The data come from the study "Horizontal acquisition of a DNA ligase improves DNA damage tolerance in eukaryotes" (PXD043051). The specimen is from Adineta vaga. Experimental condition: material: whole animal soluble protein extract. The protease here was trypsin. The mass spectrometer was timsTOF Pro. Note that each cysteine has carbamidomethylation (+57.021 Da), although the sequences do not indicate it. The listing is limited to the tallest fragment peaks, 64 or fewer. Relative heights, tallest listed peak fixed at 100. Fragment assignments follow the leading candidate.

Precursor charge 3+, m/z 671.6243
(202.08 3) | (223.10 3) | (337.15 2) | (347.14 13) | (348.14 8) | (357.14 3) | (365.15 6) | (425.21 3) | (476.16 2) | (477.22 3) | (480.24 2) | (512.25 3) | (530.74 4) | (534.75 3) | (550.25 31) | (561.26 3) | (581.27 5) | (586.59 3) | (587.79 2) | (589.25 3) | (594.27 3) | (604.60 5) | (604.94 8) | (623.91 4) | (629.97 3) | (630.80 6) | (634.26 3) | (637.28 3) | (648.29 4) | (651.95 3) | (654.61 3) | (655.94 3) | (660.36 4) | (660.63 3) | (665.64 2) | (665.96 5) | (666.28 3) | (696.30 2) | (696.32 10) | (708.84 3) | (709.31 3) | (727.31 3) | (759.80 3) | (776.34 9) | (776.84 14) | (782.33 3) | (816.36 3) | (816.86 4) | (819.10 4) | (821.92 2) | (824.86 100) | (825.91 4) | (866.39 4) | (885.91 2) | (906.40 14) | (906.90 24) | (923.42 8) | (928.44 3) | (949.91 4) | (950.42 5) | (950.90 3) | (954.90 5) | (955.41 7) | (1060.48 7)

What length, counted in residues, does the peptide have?
The peptide is 17 residues long.

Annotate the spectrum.
581.27 = y4; 696.30 = y5; 866.39 = y7; 923.42 = y8; 1060.48 = y9; 530.74 = y9^2+; 630.80 = y11^2+; 696.32 = y12^2+; 776.34 = y13^2+; 824.86 = y14^2+; 550.25 = y14^3+; 906.40 = y15^2+; 604.60 = y15^3+; 949.91 = y16^2+; 202.08 = b2; 365.15 = b3; 816.36 = y14-NH3^2+; 347.14 = b3-H2O; 337.15 = a3; 665.96 = precursor-NH3^3+; 476.16 = internal PCMS; 589.25 = internal PCMSL; 776.84 = y13^2+ isotope; 816.86 = y14-NH3^2+ isotope; 906.90 = y15^2+ isotope; 950.42 = y16^2+ isotope

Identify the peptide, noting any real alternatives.
1. NSYPCMSLHGGIDQYDR: 0.99